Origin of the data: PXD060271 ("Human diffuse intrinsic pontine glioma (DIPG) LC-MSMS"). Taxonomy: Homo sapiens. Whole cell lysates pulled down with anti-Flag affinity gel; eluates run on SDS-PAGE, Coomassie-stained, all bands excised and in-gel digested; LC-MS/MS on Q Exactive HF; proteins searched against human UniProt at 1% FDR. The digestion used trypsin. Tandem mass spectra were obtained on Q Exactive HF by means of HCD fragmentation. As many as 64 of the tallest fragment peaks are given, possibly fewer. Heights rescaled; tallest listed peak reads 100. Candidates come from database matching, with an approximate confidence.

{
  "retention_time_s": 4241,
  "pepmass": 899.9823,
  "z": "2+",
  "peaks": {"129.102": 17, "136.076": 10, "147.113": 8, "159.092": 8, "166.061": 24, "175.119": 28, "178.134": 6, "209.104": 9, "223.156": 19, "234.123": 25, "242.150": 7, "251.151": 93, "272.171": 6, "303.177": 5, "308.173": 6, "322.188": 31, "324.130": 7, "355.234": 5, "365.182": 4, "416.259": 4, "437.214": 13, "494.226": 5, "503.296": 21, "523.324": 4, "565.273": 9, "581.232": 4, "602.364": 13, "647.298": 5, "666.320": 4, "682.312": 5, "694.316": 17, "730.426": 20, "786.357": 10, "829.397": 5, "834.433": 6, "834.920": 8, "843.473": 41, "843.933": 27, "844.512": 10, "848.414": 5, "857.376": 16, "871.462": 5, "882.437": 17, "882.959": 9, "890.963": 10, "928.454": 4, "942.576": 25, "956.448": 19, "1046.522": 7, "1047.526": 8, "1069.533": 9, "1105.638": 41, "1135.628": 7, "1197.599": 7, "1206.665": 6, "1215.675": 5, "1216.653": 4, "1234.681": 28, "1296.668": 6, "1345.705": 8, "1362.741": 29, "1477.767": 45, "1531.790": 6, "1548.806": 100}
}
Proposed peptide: LHADQEYVLQVSLQR
Confidence: 99%
Bonds covered: 13 of 14 | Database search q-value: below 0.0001 | Taxon: Homo sapiens | Precursor neutral mass: 1797.950 Da
Fragment matches:
immonium Y	136.076
y1	175.119
HA internal	209.104
a2	223.156
LQ internal	242.150
b2	251.151
y2	303.177
b3	322.188
HAD internal	324.130
y3	416.259
b4	437.214
y4	503.296
b5	565.273
y5	602.364
a6	666.320
b6	694.316
y6	730.426
y14-H2O²⁺	834.433
y14-NH3²⁺	834.920
b7	857.376
parent-H2O²⁺	890.963
a8	928.454
y8	942.576
b8	956.448
b9	1069.533
y9	1105.638
b10	1197.599
y10	1234.681
b11	1296.668
y11-NH3	1345.705
y11	1362.741
y12	1477.767
y13-NH3	1531.790
y13	1548.806